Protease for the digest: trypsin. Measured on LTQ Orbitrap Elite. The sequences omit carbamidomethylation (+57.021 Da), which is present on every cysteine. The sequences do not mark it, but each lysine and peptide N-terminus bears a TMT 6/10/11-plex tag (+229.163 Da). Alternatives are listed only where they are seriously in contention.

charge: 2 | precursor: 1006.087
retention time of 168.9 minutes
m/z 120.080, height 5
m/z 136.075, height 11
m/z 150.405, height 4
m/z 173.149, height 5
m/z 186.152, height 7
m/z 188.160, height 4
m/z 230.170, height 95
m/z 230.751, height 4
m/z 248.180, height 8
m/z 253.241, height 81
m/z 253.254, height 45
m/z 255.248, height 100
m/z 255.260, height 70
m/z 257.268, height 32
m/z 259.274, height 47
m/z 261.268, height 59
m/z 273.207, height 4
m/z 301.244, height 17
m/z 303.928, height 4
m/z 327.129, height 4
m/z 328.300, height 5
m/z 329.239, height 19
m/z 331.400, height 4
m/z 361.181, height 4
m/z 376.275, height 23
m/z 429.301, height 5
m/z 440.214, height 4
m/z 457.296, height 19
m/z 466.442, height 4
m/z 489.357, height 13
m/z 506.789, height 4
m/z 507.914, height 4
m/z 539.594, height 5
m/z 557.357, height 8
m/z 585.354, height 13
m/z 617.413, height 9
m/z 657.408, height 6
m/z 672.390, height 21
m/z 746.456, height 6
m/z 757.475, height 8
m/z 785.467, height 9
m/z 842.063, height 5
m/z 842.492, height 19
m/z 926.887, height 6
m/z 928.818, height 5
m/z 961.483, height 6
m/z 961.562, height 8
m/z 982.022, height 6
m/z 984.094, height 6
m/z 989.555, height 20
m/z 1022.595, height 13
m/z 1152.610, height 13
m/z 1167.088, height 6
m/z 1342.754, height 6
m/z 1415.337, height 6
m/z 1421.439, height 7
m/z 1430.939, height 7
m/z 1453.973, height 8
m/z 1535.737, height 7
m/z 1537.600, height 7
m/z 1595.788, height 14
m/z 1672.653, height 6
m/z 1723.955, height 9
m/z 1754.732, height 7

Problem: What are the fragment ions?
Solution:
376.275 y1+
489.357 y2+
617.413 y3+
746.456 y4+
1022.595 y6+
329.239 b1+
457.296 b2+
585.354 b3+
672.390 b4+
785.467 b5+
842.492 b6+
989.555 b7+
1152.610 b8+
301.244 a1+
429.301 a2+
557.357 a3+
757.475 a5+
961.562 a7+
120.080 immonium F
136.075 immonium Y
230.170 tag ion

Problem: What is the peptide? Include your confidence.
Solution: VQQSLGFYLEQLK (0.99)